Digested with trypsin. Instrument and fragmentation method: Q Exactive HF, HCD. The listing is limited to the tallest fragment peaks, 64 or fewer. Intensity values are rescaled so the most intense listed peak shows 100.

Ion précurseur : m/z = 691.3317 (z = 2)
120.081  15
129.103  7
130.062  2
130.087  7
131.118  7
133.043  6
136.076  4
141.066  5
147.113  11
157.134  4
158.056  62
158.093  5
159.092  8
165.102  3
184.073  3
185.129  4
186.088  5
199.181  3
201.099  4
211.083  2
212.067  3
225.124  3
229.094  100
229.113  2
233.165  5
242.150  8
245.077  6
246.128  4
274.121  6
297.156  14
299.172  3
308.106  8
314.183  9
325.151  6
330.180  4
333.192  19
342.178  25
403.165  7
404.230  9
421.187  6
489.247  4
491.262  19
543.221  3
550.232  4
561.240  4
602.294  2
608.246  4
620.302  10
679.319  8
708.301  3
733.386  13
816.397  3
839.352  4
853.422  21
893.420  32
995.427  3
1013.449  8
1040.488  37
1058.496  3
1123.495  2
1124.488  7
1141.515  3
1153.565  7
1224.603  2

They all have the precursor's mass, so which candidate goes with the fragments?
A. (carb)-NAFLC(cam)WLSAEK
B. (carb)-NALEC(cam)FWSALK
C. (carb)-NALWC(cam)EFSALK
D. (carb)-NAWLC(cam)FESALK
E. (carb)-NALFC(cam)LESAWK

E - (carb)-NALFC(cam)LESAWK.

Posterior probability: 0.85
Explained peaks: 147.113 is y1 +K, 333.192 is y2 +W, 404.230 is y3 +A, 491.262 is y4 +S, 620.302 is y5 +E, 733.386 is y6 +L, 893.420 is y7 +C(cam), 1040.488 is y8 +F, 1153.565 is y9 +L, 1224.603 is y10 +A, 158.056 is b1 +(carb)-N, 229.094 is b2 +A, 342.178 is b3 +L, 489.247 is b4 +F, 129.103 is y1-H2O, 130.087 is y1-NH3, 602.294 is y5-H2O, 211.083 is b2-H2O, 212.067 is b2-NH3, 325.151 is b3-NH3, 130.062 is a1, 201.099 is a2, 314.183 is a3, 157.134 is int AL-CO, 185.129 is int AL, 246.128 is int C(cam)L-CO, 274.121 is int C(cam)L, 308.106 is int FC(cam), 403.165 is int C(cam)LE, 421.187 is int LFC(cam), 550.232 is int FC(cam)LE, 120.081 is imm F, 133.043 is imm C(cam), 159.092 is imm W